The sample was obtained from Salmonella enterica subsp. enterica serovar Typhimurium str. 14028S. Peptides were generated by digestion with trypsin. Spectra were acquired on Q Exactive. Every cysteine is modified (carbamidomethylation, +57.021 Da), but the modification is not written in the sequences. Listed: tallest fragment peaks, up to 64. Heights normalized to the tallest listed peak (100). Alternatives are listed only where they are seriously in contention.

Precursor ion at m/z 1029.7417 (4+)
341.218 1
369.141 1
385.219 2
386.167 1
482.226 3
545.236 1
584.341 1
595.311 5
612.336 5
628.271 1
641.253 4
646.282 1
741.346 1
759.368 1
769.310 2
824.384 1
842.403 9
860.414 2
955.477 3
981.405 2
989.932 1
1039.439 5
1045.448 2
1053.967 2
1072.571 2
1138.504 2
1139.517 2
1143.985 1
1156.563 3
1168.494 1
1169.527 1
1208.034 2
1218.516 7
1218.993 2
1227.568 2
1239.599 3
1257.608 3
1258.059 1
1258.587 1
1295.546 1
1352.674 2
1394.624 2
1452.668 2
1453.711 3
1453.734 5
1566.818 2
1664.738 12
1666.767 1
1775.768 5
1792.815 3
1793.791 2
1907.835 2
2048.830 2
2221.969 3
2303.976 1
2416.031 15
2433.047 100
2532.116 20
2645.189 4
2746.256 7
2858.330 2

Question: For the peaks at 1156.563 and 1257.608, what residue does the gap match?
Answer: The gap amounts to 101.045; the matching residue is threonine (T) at residue mass 101.048.

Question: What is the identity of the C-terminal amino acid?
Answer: The residue is lysine (K).

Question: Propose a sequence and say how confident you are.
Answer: IINN[Deamidated]GVPADNFTLTIVPNDQADQPDSQVVGHCANDTHK (95%)

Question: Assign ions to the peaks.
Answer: 341.218 = b3, 385.219 = y3, 386.167 = NN[Deamidated]GV internal, 545.236 = PADNF internal, 584.341 = a6, 595.311 = b6-17, 612.336 = b6, 641.253 = PNDQAD internal, 646.282 = PADNFT internal, 989.932 = y18^2+, 1039.439 = y9, 1045.448 = y19-17^2+, 1053.967 = y19^2+, 1138.504 = y10, 1139.517 = y10 13C, 1156.563 = b11, 1168.494 = y21^2+, 1208.034 = y22-18^2+, 1239.599 = b12-18, 1257.608 = b12, 1258.059 = y23-17^2+, 1352.674 = b13-18, 1452.668 = y13, 1453.734 = b14-18, 1566.818 = b15-18, 1664.738 = y15, 1775.768 = y16-17, 1792.815 = y16, 1907.835 = y17, 2221.969 = y20, 2416.031 = y22-17, 2433.047 = y22, 2532.116 = y23, 2645.189 = y24, 2746.256 = y25

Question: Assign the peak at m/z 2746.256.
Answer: The peak at m/z 2746.256 is y25: the last 25 residues (TIVPNDQADQPDSQVVGHCANDTHK), charge 1+.